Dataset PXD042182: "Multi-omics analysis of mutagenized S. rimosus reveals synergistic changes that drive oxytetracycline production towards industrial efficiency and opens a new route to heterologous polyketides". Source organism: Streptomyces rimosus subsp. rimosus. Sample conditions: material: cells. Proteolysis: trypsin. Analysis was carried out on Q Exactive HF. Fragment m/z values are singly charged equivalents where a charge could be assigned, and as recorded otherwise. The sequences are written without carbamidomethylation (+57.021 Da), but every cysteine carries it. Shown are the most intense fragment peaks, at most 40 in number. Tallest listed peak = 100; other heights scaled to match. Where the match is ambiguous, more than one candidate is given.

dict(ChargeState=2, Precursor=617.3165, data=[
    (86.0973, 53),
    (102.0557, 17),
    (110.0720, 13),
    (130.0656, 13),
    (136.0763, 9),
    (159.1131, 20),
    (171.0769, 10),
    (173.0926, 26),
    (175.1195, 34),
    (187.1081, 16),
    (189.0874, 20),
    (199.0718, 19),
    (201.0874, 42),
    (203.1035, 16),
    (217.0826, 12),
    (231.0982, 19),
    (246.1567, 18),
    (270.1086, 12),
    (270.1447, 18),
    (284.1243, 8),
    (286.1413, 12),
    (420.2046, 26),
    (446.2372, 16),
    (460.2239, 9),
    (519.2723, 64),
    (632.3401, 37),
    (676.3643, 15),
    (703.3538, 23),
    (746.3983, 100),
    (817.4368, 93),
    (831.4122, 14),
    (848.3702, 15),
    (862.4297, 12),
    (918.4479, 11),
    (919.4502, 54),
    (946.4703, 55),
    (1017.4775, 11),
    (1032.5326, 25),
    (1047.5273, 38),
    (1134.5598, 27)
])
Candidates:
* VSTEANIVNMR (confidence 99%)
Monoisotopic mass: 1232.6183 Da | Precursor error: +0.1 ppm | Cleavages seen: 7 of 10 | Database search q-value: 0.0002 | Taxon: Streptomyces rimosus | Observed mass: 1232.618 Da
Interpreted peaks: y1 = 175.12, y3 = 420.20, y4 = 519.27, y6 = 746.40, y7 = 817.44, y9 = 1047.53, y10 = 1134.56, b2 = 187.11, b3-H2O = 270.14, a2 = 159.11, int ST-H2O = 171.08, int EA-CO = 173.09, int ST = 189.09, int EA = 201.09, int TE-CO = 203.10, int TE = 231.10, imm. L/I = 86.10, imm. E = 102.06